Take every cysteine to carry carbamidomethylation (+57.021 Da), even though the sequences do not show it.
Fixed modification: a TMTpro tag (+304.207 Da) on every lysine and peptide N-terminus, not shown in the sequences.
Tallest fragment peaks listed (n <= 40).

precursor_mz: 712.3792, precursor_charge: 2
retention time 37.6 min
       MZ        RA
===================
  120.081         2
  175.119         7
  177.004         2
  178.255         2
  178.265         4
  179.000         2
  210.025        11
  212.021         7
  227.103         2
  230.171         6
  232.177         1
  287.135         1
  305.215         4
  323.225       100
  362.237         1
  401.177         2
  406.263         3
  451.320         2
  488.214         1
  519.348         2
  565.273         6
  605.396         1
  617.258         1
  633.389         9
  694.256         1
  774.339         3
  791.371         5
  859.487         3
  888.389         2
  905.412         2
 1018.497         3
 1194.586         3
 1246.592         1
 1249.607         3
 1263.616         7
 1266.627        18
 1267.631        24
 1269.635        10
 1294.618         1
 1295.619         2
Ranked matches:
- TLNPEFNER (99%)
Modified residues: only the fixed ones
Molecular formula: C56[13C]7H99N15[15N]2O20
Calculated monoisotopic mass: 1422.7428 Da
Error: +0.7 ppm
Bond coverage: 5 of 8
From protein: Extended synaptotagmin-1 (Esyt1, Q3U7R1)
Organism: Mus musculus
Neutral mass: 1422.744 Da
Order taken from the database: P4-E5, F6-E8
Peak labels: {"120.081": "immonium F", "175.119": "y_1", "287.135": "y_2-NH3", "305.215": "intact tag", "401.177": "y_3-NH3", "406.263": "b_1", "519.348": "b_2", "565.273": "y_4", "605.396": "a_3", "633.389": "b_3", "774.339": "y_6-NH3", "791.371": "y_6", "859.487": "b_5", "888.389": "y_7-NH3", "905.412": "y_7", "1018.497": "y_8"}

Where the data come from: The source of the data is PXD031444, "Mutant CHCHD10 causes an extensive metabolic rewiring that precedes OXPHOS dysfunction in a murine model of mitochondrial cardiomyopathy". In terms of species, the sample is from Mus musculus. Recorded for this sample: material: heart. The digestion used trypsin. The instrument was Orbitrap Fusion Lumos, and the fragmentation method was HCD.